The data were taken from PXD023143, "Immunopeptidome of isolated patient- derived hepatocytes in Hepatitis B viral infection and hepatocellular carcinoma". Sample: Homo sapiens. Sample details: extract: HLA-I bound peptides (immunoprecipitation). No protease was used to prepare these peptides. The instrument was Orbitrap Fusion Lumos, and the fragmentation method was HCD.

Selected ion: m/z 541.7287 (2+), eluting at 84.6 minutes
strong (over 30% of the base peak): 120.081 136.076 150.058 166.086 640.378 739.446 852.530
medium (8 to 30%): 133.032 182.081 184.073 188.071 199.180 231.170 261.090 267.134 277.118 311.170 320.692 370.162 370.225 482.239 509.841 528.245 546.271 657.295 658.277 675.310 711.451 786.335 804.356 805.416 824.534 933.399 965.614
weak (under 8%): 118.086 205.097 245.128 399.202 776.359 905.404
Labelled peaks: [(150.058, "y1 +M"), (245.128, "b2 +FP"), (399.202, "b4 +GP"), (546.271, "b5 +F"), (675.310, "b6 +E"), (804.356, "b7 +E"), (933.399, "b8 +E"), (261.090, "y2-H2O"), (776.359, "a7"), (905.404, "a8"), (528.245, "internal PGPFE"), (120.081, "F immonium")]
Best hit: FPGPFEEEM (prob. 98%)
Elemental formula: C50H67N9O16S
Explained intensity: 28%
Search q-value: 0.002
Taxon: Homo sapiens
Order not fixed by the main ion series: F1-P2, G3-P4